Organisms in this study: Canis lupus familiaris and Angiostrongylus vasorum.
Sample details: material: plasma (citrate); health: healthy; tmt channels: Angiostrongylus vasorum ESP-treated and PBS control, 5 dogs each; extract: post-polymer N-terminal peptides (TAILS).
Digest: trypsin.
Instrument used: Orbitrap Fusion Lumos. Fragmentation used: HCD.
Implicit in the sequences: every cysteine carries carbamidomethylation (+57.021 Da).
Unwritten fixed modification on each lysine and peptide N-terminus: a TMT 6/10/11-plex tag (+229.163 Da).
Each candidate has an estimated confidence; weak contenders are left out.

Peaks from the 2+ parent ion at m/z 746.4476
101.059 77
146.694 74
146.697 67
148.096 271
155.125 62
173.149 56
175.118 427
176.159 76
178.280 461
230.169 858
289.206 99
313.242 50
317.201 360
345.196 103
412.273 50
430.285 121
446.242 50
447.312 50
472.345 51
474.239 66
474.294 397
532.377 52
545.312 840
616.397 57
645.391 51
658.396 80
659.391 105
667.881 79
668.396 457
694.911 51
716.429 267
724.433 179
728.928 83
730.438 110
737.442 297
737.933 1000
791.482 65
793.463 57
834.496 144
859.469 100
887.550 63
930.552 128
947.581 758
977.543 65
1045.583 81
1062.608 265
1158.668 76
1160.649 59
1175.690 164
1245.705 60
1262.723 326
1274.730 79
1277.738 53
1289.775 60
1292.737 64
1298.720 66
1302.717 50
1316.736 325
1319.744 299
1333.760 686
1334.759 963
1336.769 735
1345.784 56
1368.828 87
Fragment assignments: y1 +R = 175.118; y2 +K = 532.377; y5 +SNT = 834.496; y6 +L = 947.581; y6²⁺ = 474.294; y7 +D = 1062.608; y8 +L = 1175.690; b1 +S = 317.201; b2 +L = 430.285; b3 +D = 545.312; b4 +L = 658.396; b6 +SN = 859.469; b8²⁺ +TK = 659.391; y3-NH3 = 616.397; y4-NH3 = 730.438; y6-NH3 = 930.552; y7-NH3 = 1045.583; y8-NH3 = 1158.668; b2-H2O = 412.273; a1 = 289.206; p-H2O²⁺ = 737.442; p-NH3²⁺ = 737.933; whole tag = 230.169
Proposed peptide: SLDLSNTKR
Probability: 99%
Next best: none
Modifications: only the fixed ones
Precursor mass error: -1.1 ppm
Share of listed intensity explained: 49%
Bond coverage: 7 of 8
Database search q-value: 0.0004
Measured neutral mass: 1490.881 Da
Peptide ends: one end was not made by the enzyme